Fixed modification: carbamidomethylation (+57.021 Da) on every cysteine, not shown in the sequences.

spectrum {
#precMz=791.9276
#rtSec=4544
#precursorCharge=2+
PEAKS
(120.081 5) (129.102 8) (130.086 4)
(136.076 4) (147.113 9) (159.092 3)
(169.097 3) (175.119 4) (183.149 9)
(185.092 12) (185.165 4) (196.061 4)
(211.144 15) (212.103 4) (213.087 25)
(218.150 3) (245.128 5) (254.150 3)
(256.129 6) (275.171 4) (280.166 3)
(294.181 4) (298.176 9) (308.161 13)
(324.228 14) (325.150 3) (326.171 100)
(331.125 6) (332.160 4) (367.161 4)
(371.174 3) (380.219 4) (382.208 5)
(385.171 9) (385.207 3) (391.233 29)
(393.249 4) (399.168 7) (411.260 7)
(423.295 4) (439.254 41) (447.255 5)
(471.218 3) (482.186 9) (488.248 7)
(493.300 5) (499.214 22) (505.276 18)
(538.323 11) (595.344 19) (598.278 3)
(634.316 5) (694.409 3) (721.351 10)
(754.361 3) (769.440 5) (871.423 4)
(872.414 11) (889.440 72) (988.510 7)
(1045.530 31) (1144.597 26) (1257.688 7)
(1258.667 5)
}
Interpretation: DPLLVGVPASENPFK
Confidence: 0.99
Formula: C73H115N17O22 | Share of listed intensity explained: 85% | Bond coverage: 12 of 14 | Protein: Guanine nucleotide-binding protein G(I)/G(S)/G(O) subunit gamma-7 (GNG7, O60262) | Taxon: Homo sapiens | Observed mass: 1581.841 Da | Order not shown by the fragments: D1-P2, P8-A9
Peak annotations: 326.171 (b3), 889.440 (y8), 439.254 (b4), 1045.530 (y10), 391.233 (y3), 1144.597 (y11), 213.087 (b2), 499.214 (PASEN internal), 595.344 (b6), 505.276 (y4), 211.144 (PL internal), 324.228 (PLL internal), 308.161 (b3-H2O), 185.092 (a2), 872.414 (y8-NH3), 538.323 (b5), 721.351 (y6), 385.171 (PASE internal), 183.149 (PL-CO internal), 298.176 (a3), 147.113 (y1), 129.102 (y1-H2O), 1257.688 (y12), 488.248 (y4-NH3), 988.510 (y9), 411.260 (a4), 331.125 (SEN internal), 256.129 (PAS internal), 120.081 (immonium F), 245.128 (PF internal), 634.316 (y5), 871.423 (y8-H2O), 423.295 (PLLV internal), 130.086 (y1-NH3), 212.103 (NP internal), 294.181 (y2), 254.150 (GVP internal), 694.409 (b7), 169.097 (PA internal)

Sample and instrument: Material from Homo sapiens was analysed. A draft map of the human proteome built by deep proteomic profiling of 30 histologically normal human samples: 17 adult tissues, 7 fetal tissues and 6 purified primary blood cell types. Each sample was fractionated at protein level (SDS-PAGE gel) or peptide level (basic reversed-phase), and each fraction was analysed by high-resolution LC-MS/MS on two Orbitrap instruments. Conditions of this sample: clinical group: histologically normal; time: adult; material: spinal cord; extract: SDS-PAGE gel protein fractionation; method: gel fractionation, LTQ Orbitrap Elite; fraction: 22. Spectra were acquired by HCD fragmentation.